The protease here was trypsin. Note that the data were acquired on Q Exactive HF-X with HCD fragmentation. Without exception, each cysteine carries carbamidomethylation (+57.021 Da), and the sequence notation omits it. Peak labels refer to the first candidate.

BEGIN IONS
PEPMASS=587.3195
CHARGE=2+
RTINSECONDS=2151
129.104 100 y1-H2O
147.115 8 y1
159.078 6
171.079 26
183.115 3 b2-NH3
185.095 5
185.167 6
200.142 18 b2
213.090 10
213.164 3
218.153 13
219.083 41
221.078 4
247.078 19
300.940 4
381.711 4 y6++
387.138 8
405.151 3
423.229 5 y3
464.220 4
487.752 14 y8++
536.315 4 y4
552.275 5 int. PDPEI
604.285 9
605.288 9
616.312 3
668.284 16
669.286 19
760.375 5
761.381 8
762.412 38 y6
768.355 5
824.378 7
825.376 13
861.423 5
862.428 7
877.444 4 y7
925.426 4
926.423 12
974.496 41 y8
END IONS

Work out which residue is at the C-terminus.
That is lysine (K).

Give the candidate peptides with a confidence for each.
AKPDPEIFEK 0.99
Probable co-eluting peptide: DMTGVGM(+15.99)MDAK, 2+, precursor 586.25. Ions: 218.153 (y2), 247.078 (b2), 405.151 (b4), 464.220 (y4), 668.284 (y6), 824.378 (y8), 925.426 (y9)